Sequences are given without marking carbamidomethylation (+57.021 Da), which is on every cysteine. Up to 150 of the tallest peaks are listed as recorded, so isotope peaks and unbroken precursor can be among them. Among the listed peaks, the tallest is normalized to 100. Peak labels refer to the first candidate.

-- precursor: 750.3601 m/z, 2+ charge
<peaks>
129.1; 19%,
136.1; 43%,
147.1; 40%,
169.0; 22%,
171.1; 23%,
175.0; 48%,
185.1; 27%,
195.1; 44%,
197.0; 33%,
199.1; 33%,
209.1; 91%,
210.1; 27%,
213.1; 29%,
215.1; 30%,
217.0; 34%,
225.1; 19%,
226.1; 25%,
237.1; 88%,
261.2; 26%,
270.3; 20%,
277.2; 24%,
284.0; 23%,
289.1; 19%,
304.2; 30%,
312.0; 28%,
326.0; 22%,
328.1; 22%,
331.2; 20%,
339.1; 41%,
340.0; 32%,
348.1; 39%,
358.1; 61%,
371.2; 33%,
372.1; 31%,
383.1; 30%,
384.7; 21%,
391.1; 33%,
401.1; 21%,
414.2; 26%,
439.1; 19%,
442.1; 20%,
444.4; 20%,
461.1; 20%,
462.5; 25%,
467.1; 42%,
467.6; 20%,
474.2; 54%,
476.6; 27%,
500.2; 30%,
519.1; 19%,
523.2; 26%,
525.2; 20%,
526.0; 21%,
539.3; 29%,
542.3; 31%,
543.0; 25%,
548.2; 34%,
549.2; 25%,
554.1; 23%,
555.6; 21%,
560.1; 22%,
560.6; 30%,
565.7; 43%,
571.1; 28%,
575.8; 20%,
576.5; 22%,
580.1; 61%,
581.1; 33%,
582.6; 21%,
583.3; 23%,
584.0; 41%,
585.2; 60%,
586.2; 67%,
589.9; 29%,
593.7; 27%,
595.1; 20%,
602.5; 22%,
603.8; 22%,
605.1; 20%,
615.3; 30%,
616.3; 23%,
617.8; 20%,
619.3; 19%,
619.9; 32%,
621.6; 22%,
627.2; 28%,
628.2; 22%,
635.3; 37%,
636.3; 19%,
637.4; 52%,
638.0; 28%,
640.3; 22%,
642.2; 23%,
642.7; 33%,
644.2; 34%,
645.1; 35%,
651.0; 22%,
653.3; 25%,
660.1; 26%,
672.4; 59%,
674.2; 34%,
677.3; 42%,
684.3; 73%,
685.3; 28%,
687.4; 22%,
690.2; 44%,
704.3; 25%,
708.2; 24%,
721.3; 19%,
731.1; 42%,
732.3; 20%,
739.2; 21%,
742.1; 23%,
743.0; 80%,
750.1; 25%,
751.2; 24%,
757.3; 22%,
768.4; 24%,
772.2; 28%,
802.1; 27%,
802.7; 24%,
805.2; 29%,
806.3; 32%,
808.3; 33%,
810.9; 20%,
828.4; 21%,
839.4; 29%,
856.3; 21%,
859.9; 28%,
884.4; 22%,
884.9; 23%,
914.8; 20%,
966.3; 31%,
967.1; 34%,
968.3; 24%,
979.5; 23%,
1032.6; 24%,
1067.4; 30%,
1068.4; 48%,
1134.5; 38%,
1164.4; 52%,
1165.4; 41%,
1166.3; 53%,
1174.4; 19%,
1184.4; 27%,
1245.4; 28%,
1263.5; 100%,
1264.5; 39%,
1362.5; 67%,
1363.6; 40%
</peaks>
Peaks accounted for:
- 175.0: y1 +R
- 474.2: y3 +WL
- 690.2: y5 +TD
- 805.2: y6 +D
- 467.6: y7(2+) +E
- 1134.5: y9 +TV
- 1263.5: y10 +E
- 1362.5: y11 +V
- 237.1: b2 +HV
- 467.1: b4 +ET
- 548.2: b5-H2O
- 209.1: a2
- 439.1: a4
- 348.1: b3-H2O or b6(2+)
- 1264.5: y10 13C
- 1363.6: y11 13C
ID: HVETVEDTDWLR
Confidence: 99%
Modifications: none; Chemical formula: C65H98N18O23; Mass error: +0.3 ppm; Intensity explained: 17%; Bonds covered: 9 of 11; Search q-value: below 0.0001; Source protein: Uncharacterized protein (Tery_5011, Q10V01); Taxon: Trichodesmium erythraeum; Order not shown by the fragments: T8-D9, W10-L11

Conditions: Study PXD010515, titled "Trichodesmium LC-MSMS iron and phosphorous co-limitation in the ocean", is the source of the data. The sample was obtained from Trichodesmium erythraeum IMS101. Recorded for this sample: strain: IMS101. The digest was prepared with trypsin. Note that the instrument was Orbitrap Fusion. Fragment tolerance: 0.5 m/z.